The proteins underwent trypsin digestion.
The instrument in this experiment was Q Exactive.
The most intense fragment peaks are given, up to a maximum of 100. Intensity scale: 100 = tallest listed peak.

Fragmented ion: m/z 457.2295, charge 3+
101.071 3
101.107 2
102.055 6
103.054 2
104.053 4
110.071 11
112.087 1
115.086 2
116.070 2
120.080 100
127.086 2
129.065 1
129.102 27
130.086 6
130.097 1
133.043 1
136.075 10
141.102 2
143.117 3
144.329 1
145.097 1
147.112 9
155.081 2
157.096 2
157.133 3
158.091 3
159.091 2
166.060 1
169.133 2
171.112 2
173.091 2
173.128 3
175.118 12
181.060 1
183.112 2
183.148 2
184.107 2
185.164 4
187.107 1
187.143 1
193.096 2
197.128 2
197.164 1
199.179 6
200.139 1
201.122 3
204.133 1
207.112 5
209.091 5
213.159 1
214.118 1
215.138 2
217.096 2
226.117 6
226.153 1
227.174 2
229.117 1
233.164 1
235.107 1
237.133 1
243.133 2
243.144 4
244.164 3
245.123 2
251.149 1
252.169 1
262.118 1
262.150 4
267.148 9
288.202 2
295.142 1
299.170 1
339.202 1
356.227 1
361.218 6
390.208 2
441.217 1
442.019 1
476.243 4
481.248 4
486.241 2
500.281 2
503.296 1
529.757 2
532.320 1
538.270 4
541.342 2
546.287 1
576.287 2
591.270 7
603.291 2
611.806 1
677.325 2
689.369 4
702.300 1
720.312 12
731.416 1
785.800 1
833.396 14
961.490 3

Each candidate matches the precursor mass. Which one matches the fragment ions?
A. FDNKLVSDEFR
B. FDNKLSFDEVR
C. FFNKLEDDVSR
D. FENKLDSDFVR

C
Matching b and y ions: 3 for A, 2 for B, 13 for C and 2 for D.

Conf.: confident
Explained peaks:
m/z 101.107: imm K
m/z 102.055: imm E
m/z 112.087: imm R-NH3
m/z 120.080: imm F
m/z 158.091: y1-NH3
m/z 175.118: y1
m/z 187.107: internal VS
m/z 215.138: internal LE-CO
m/z 243.133: internal LE
m/z 243.144: internal NK
m/z 245.123: y2-NH3
m/z 262.118: internal FN
m/z 262.150: y2
m/z 267.148: a2
m/z 295.142: b2
m/z 356.227: internal NKL
m/z 361.218: y3
m/z 390.208: b6^2+
m/z 476.243: y4
m/z 481.248: y8^2+
m/z 503.296: internal FNKL
m/z 529.757: y9-NH3^2+
m/z 538.270: y9^2+
m/z 591.270: y5
m/z 603.291: y10-NH3^2+
m/z 611.806: y10^2+
m/z 702.300: y6-H2O
m/z 720.312: y6
m/z 833.396: y7
m/z 961.490: y8